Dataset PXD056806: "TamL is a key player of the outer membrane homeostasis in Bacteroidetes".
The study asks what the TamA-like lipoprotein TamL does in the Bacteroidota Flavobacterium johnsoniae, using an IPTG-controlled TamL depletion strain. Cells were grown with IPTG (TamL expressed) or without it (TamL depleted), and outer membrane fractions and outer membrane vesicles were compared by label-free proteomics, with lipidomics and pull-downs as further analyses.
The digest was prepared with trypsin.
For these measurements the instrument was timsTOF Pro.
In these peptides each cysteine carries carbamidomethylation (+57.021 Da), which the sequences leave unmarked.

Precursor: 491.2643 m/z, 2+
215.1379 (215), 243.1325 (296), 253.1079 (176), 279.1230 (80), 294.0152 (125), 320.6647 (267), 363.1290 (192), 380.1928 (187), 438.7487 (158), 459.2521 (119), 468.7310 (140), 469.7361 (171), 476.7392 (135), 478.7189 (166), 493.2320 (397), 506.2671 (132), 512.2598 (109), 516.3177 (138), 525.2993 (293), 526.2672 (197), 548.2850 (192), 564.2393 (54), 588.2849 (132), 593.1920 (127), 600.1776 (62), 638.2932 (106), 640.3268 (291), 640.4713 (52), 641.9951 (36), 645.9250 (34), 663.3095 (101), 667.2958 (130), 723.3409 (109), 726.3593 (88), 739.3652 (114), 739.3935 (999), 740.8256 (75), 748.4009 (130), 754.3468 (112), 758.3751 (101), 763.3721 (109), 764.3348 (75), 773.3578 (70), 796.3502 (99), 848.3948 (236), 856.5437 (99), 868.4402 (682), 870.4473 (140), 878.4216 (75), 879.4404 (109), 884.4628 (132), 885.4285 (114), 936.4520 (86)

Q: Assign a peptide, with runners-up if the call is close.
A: IEVDYSKK [fairly confident, 95%]

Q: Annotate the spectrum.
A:
215.1379: a2
243.1325: b2
320.6647: y5++
525.2993: y4
640.3268: y5
739.3935: y6
868.4402: y7

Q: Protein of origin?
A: Transporter (BKM63_19235, A0A1J7CKC4), residues 77 to 84.